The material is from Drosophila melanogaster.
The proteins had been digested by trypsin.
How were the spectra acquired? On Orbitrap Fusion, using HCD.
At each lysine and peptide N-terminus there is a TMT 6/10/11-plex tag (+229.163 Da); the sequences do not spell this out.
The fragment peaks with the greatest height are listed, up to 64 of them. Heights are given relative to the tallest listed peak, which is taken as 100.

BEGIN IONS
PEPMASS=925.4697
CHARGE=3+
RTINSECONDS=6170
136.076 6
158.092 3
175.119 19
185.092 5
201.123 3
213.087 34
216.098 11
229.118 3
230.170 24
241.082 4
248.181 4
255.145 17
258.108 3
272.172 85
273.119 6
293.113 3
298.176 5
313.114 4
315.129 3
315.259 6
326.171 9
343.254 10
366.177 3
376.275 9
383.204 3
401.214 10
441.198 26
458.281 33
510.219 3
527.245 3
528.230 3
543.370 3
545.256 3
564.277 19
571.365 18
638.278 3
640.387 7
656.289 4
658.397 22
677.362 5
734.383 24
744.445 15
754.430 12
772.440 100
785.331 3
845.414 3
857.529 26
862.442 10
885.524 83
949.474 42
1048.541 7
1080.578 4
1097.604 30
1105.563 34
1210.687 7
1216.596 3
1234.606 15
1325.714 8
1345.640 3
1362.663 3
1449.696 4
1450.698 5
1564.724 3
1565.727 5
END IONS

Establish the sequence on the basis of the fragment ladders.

The neutral mass calculated from the precursor m/z 925.4697 and charge 3+ is 2773.387 Da.

Here is the y series, read from the C-terminus and starting from water plus a proton (19.018):
y1 175.119: +156.101 = R
y2 272.172: +97.053 = P
y3 401.214: +129.042 = E
y4 564.277: +163.063 = Y
y5 677.362: +113.085 = L/I
y6 734.383: +57.021 = G
y7 862.442: +128.059 = Q
y8 949.474: +87.032 = S
y9 1048.541: +99.067 = V
y10 1105.563: +57.022 = G
y11 1234.606: +129.043 = E
y12 1362.663: +128.057 = Q
y13 1449.696: +87.033 = S
y14 1564.724: +115.028 = D
Mass difference, last y ion to MH+: 1209.67 = a gap that this step does not resolve

The b ladder begins at 1.007 (a proton) and is read from the N-terminus:
b1 343.254: +342.247 = L/I with the terminal +229.16
b2 458.281: +115.027 = D
b3 571.365: +113.084 = L/I
b4 658.397: +87.032 = S
b5 772.440: +114.043 = N
b6 885.524: +113.084 = L/I
b8 1097.604: +212.080 = a mass that would fit D + P
b9 1210.687: +113.083 = L/I
b10 1325.714: +115.027 = D

Sequence with mass gaps: LDLSNL<gap 212.080>LDSQEGVSQGLYEPR. L stands for leucine or isoleucine, which have the same mass.

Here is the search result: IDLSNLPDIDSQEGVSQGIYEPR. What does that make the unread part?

Gap 212.080 -> PD (212.080)
Its calculated mass is 2773.397 Da, and the precursor gives 2773.387.

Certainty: near certain, 99%
Marked peaks: 772.44 = b5, 272.17 = y2, 885.52 = b6, 949.47 = y8, 1105.56 = y10, 213.09 = internal-PD, 458.28 = b2, 1097.60 = b8, 857.53 = a6, 441.20 = internal-PDID, 734.38 = y6, 230.17 = whole tag, 658.40 = b4, 564.28 = y4, 175.12 = y1, 571.37 = b3, 255.15 = y2-NH3, 1234.61 = y11, 744.45 = a5, 754.43 = b5-H2O, 216.10 = internal-SQ, 343.25 = b1, 401.21 = y3, 862.44 = y7, 326.17 = internal-LPD, 1325.71 = b10, 640.39 = b4-H2O, 1048.54 = y9, 1210.69 = b9, 273.12 = internal-SQG, 136.08 = imm Y, 315.26 = a1, 1450.70 = y13 13C, 185.09 = internal-PD-CO, 677.36 = y5, 1565.73 = y14 13C, 1449.70 = y13, 656.29 = internal-PDIDSQ, 1080.58 = b8-NH3, 258.11 = internal-QE, 158.09 = y1-NH3, 845.41 = y7-NH3, 1362.66 = y12, 528.23 = internal-PDIDS, 1564.72 = y14, 229.12 = internal-DL, 315.13 = internal-QEG, 201.12 = internal-LS, 383.20 = y3-H2O, 1345.64 = y12-NH3, 543.37 = a3, 293.11 = internal-YE